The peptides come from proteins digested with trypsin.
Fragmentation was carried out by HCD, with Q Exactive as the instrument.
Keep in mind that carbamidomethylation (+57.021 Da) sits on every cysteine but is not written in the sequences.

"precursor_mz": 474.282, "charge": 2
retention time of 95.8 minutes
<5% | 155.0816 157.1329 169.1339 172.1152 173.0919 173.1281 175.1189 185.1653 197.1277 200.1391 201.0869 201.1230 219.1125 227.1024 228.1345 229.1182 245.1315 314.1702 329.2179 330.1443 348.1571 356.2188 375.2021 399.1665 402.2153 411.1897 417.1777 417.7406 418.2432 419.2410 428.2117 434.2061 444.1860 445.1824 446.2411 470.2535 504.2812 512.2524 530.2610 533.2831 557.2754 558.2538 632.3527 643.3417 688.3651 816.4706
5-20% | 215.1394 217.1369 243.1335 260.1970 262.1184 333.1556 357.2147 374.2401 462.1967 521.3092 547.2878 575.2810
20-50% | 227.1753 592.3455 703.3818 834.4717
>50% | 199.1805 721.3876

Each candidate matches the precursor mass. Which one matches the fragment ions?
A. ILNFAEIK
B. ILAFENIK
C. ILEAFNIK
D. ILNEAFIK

Best fit: C
b and y ions matched: 6 for A, 7 for B, 10 for C and 7 for D.

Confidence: 0.99
Ion assignments: y2 at 260.20 | y3 at 374.24 | y4 at 521.31 | y5 at 592.35 | y6 at 721.39 | y7 at 834.47 | y7²⁺ at 417.74 | b2 at 227.18 | b3 at 356.22 | b6 at 688.37 | y3-NH3 at 357.21 | y4-NH3 at 504.28 | y6-H2O at 703.38 | a2 at 199.18 | int. EA-CO at 173.09 | int. NI-CO at 200.14 | int. EA at 201.09 | int. LE-CO at 215.14 | int. AF at 219.11 | int. NI at 228.13 | int. LE at 243.13 | int. FN at 262.12 | int. LEA at 314.17 | int. EAF-H2O at 330.14 | int. AFN at 333.16 | int. EAF at 348.16 | int. FNI at 375.20 | int. AFNI at 446.24 | int. EAFN at 462.20